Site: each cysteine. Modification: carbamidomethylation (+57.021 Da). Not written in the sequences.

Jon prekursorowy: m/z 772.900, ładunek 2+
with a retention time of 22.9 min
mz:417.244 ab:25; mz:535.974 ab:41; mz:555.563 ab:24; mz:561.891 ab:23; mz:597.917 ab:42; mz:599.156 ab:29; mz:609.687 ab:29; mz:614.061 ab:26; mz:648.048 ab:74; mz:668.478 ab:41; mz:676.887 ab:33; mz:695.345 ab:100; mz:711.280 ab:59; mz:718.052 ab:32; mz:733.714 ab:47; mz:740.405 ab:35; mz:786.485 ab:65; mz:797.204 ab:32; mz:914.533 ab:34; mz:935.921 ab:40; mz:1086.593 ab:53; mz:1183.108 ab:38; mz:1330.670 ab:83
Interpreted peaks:
y12: 1330.670
y7: 786.485
y10: 1086.593
y8: 914.533
y3: 417.244
ID: TLDEGDQGALKEIR
Match probability: 0.90
Calculated monoisotopic mass: 1543.7842 Da; Bond coverage: 5 of 13; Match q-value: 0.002; Measured neutral mass: 1543.785 Da; Residues the ladder does not order: T1-L2, D3-E4, G5-D6, G8-K11, E12-R14

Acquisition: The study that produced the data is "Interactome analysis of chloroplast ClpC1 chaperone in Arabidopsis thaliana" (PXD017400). The sample originates from Arabidopsis thaliana. Experimental condition: material: rosette leaf, StrepTactin affinity eluate. Digest: trypsin. Spectra from Q Exactive.